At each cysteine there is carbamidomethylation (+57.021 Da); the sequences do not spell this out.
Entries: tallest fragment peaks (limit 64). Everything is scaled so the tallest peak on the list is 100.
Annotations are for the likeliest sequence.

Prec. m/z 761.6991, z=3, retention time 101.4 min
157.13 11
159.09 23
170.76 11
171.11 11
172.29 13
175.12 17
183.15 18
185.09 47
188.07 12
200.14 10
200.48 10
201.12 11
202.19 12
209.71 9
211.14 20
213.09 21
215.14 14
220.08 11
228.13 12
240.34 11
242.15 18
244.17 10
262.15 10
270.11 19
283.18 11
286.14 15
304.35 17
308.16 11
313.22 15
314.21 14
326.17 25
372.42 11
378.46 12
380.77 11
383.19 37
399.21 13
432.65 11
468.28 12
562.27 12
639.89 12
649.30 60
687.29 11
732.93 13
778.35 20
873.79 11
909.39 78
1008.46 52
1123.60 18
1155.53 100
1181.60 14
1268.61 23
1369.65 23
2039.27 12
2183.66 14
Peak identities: y1 +R 175.12; y2 +S 262.15; y3 +H 399.21; y4 +Y 562.27; y5 +S 649.30; y6 +E 778.35; y7 +M 909.39; y8 +V 1008.46; y9 +F 1155.53; y10 +I 1268.61; y11 +T 1369.65; b2 +DP 213.09; b3 +L 326.17; b4 +G 383.19; b3-H2O 308.16; a2 185.09; int(LG) 171.11; int(PL-CO) 183.15; int(PL) 211.14; int(TI) 215.14
Putative peptide: DPLGIMGTETIFVMESYHSR 0.99
Modifications: none
Molecular formula: C100H155N25O32S2
Bonds covered: 14 of 19

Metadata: The peptides come from proteins digested with trypsin. The mass spectrometer used for acquisition was Q Exactive.